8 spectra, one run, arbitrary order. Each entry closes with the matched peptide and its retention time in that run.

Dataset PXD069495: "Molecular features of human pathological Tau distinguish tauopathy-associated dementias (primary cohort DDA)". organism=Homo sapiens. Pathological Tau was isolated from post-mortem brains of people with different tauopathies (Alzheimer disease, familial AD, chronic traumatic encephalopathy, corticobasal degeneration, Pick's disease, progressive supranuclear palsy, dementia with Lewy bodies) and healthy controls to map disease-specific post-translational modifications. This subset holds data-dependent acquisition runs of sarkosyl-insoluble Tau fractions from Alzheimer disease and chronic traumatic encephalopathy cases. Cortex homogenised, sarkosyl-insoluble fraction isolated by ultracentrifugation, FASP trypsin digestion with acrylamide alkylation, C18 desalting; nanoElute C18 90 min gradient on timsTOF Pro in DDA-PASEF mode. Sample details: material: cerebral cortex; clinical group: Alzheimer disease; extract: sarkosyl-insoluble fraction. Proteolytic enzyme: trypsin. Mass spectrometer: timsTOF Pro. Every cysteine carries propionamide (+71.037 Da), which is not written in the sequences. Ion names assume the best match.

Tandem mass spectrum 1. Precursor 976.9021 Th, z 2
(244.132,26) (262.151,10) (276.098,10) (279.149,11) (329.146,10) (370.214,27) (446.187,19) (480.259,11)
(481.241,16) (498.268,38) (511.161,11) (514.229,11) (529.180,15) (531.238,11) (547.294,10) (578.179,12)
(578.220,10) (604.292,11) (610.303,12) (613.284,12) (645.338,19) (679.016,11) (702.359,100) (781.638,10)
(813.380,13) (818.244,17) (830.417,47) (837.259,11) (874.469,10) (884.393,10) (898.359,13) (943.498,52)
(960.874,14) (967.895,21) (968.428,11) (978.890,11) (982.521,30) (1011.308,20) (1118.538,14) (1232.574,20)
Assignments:
mz,ion
370.214,y3
498.268,y4
645.338,y5
702.359,y6
830.417,y7
943.498,y8
1232.574,y10
480.259,y4-H2O
481.241,y4-NH3
818.244,b6-H2O
967.895,precursor-H2O++
Putative IDs:
- ECENCDCLQGFQLTH [very strong, 99%]
Retention time: 59.0 min

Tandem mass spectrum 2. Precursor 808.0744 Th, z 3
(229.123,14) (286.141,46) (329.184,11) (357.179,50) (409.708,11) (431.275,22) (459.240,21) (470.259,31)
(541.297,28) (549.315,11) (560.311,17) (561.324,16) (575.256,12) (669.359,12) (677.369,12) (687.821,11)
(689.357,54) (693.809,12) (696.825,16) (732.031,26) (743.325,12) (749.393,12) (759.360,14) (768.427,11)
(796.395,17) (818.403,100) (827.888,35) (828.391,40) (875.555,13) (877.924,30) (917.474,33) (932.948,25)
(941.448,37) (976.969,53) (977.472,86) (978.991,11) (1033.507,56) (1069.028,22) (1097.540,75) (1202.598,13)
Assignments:
mz,ion
431.275,y3
560.311,y4
689.357,y5
818.403,y6
409.708,y6++
917.474,y7
459.240,y7++
1202.598,y10
759.360,y13++
827.888,y14++
941.448,y16++
976.969,y17++
1033.507,y18++
1069.028,y19++
1097.540,y20++
732.031,y20+++
286.141,b3
357.179,b4
470.259,b5
541.297,b6
669.359,b7
768.427,b8
696.825,b14++
932.948,y16-NH3++
687.821,b14-H2O++
329.184,a4
828.391,y14++ M+1
977.472,y17++ M+1
Putative IDs:
- DLGALAQVHAEN[Deamidated]GDIVEEEQKR [strong, 95%]
Retention time: 58.2 min

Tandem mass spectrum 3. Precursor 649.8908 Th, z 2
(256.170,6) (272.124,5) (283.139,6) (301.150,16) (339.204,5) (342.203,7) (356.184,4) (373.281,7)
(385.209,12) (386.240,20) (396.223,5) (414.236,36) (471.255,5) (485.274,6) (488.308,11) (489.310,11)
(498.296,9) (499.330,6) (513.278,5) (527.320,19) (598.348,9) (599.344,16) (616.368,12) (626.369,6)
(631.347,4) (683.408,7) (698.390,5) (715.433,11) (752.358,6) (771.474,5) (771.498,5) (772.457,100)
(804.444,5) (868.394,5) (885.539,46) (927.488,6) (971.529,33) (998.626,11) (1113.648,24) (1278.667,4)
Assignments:
mz,ion
373.281,y3
488.308,y4
616.368,y5
715.433,y6
772.457,y7
885.539,y8
998.626,y9
1113.648,y10
301.150,b3
414.236,b4
527.320,b5
683.408,b7
342.203,b7++
599.344,y5-NH3
283.139,b3-H2O
396.223,b4-H2O
386.240,a4
Putative IDs:
- GKDLIGVQN[Deamidated]LLK [very strong, 98%]
Retention time: 59.9 min

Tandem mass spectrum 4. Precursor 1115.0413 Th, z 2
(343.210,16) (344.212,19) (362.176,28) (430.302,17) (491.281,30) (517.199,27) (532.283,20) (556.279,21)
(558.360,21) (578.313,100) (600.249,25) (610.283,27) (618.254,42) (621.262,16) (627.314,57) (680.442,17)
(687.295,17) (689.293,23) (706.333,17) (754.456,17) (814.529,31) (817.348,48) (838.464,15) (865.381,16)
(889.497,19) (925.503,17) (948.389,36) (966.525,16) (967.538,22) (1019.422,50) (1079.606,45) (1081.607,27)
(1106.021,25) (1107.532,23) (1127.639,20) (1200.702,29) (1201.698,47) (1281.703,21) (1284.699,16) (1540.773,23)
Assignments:
mz,ion
491.281,y5
578.313,y6
838.464,y8
966.525,y9
1079.606,y10
1540.773,y14
618.254,b6
689.293,b7
817.348,b8
948.389,b9
1019.422,b10
600.249,b6-H2O
1106.021,precursor-H2O++
Putative IDs:
- AMQDATAQMAMLQFISSGLSK [very strong, 99%]
Retention time: 98.4 min

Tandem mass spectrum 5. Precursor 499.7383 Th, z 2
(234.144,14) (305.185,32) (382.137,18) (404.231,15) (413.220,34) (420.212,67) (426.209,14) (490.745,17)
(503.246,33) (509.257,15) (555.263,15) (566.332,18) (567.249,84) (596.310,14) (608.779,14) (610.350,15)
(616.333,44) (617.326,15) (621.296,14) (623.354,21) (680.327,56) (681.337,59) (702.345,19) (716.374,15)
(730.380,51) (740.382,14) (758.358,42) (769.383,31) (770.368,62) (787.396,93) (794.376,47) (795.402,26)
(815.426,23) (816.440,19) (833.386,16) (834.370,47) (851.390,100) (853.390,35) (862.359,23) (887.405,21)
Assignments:
mz,ion
234.144,y2
305.185,y3
420.212,y4
567.249,y5
680.327,y6
794.376,y7
851.390,y8
426.209,y8++
503.246,y5-CH4SO
616.333,y6-CH4SO
730.380,y7-CH4SO
787.396,y8-CH4SO
833.386,y8-H2O
834.370,y8-NH3
Putative IDs:
- FGNLM[Oxidation]DASK [very strong, 99%]
Retention time: 23.0 min

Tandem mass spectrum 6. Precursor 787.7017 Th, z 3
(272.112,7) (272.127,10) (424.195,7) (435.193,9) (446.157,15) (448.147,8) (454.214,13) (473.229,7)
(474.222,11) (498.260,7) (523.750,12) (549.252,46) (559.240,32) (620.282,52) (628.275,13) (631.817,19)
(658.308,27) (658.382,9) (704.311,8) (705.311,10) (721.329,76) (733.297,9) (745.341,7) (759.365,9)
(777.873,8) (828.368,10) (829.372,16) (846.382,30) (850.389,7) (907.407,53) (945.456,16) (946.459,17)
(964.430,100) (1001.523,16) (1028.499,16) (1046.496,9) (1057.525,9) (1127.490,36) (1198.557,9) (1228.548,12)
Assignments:
mz,ion
549.252,y4
620.282,y5
721.329,y6
907.407,y7
454.214,y7++
964.430,y8
1127.490,y9
1228.548,y10
733.297,b6
846.382,b7
945.456,b8
1046.496,b9
704.311,y6-NH3
828.368,b7-H2O
1028.499,b9-H2O
559.240,internal-PCCI
658.308,internal-PCCIV
946.459,b8 M+1
Putative IDs:
- VTSPCCIVTSTYGWTANMER [very strong, 99%]
Retention time: 77.9 min

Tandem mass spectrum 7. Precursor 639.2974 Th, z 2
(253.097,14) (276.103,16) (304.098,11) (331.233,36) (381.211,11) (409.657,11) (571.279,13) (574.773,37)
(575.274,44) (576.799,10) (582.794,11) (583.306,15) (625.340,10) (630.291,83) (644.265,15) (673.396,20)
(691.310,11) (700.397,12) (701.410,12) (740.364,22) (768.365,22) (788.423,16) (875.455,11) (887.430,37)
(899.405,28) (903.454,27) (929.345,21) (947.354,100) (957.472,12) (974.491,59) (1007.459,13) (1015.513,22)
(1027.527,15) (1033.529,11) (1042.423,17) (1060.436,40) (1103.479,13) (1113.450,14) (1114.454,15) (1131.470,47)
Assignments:
mz,ion
331.233,y3
673.396,y6
788.423,y7
903.454,y8
974.491,y9
574.773,y10++
304.098,b2
947.354,b8
1060.436,b9
1131.470,b10
957.472,y9-NH3
929.345,b8-H2O
1042.423,b9-H2O
1113.450,b10-H2O
1114.454,b10-NH3
276.103,a2
1103.479,a10
630.291,precursor-H2O++
575.274,y10++ M+1
Putative IDs:
- ECADDRADLAK [very strong, 99%]
Retention time: 39.5 min

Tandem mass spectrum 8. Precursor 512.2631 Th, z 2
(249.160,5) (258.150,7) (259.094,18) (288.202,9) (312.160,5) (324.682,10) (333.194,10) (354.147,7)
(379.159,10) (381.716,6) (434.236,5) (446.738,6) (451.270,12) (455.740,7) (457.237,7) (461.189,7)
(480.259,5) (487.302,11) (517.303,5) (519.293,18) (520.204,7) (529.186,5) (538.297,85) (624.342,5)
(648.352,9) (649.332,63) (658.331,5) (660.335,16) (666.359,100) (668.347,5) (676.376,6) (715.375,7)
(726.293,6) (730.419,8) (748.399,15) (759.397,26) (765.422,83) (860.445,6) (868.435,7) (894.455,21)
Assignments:
mz,ion
288.202,y2
451.270,y3
538.297,y4
666.359,y5
765.422,y6
894.455,y7
259.094,b2
434.236,y3-NH3
648.352,y5-H2O
649.332,y5-NH3
324.682,y5-H2O++
748.399,y6-NH3
379.159,internal-QSY
Putative IDs:
- EEVQSYIR [very strong, 99%]
Retention time: 30.4 min